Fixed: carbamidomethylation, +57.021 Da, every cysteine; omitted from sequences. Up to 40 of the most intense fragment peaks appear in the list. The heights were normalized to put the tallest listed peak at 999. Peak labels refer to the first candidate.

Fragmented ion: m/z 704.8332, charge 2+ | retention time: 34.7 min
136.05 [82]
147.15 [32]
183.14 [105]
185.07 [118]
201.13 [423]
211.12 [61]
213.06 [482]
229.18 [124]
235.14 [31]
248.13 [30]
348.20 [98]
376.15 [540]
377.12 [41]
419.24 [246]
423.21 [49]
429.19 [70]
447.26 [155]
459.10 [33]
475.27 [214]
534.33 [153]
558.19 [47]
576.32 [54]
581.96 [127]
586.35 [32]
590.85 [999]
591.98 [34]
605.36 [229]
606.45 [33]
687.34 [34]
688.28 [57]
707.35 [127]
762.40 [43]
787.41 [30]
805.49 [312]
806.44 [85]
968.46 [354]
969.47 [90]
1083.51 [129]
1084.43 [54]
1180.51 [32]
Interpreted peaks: 136.05 (Y immonium); 147.15 (y1); 201.13 (a2); 211.12 (b2-H2O); 229.18 (b2); 248.13 (y2); 419.24 (y4); 423.21 (b4-H2O); 534.33 (y5); 576.32 (a5); 581.96 (y11-H2O(2+)); 586.35 (b5-H2O); 590.85 (y11(2+)); 605.36 (y6); 606.45 (y6 13C); 688.28 (y7-H2O); 805.49 (y8); 806.44 (y8 13C); 968.46 (y9); 969.47 (y9 13C); 1083.51 (y10); 1084.43 (y10 13C); 1180.51 (y11)
Top hit: EVPDYVTADGNTK - 0.99
Calculated monoisotopic mass: 1407.6518 Da
Mass error: +0.0 ppm
Matched intensity: 63%
Backbone bonds with an ion: 9 of 12
Protein: 30S ribosomal protein S4 (rpsD, A0ABU5LT24)
Location: 163-175
Order not shown by the fragments: E1-V2, V6-T7, G10-N11

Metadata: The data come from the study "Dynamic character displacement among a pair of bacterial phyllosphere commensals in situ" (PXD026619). The study's record names Rhizobium sp. Leaf68 and Sphingomonas sp. Leaf257. The proteins had been digested by trypsin. Acquisition details: instrument Orbitrap Fusion, fragmentation HCD. Expect fragment mass errors of up to 0.5 m/z.